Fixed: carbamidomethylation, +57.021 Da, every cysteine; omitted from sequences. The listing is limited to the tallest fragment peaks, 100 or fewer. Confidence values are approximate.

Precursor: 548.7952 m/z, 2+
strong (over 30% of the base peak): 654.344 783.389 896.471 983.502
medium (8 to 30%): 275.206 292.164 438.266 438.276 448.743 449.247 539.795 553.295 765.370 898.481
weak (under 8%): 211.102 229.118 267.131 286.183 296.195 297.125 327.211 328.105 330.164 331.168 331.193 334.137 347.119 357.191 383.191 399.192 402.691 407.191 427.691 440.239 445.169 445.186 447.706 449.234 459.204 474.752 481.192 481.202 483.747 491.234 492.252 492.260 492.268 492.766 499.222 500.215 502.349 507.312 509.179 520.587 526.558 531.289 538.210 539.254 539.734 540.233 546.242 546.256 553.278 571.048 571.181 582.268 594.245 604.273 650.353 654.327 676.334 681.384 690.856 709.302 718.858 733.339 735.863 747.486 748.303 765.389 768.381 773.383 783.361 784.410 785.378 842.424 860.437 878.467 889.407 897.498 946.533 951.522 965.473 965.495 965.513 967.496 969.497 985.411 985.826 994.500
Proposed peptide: LSLETDYKK (prob. 0.99)
Modifications: none
Mass error: -4.9 ppm
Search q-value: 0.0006
Organism: Candidatus Lokiarchaeum
Residues the ladder does not order: none
Labelled peaks: 275.206 y2, 292.164 int YK, 296.195 b3-H2O, 330.164 int SLE, 383.191 y6-H2O++, 407.191 int DYK, 438.266 y3, 448.743 y7++, 449.247 y7++ iso1, 459.204 int LETD, 483.747 y8-NH3++, 492.260 y8++, 492.766 y8++ iso1, 539.795 parent-H2O++, 553.295 y4, 654.344 y5, 765.370 y6-H2O, 783.389 y6, 878.467 y7-H2O, 896.471 y7, 965.495 y8-H2O, 983.502 y8

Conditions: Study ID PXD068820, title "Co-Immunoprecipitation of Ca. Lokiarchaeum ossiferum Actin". Species of origin: Candidatus Lokiarchaeum ossiferum. Sample conditions: material: formaldehyde-crosslinked cell lysate; treatment: anti-Lokiactin antibody pull-down; extract: immunoprecipitation, on-bead digest. Enzyme: trypsin. Instrument for these spectra: timsTOF HT.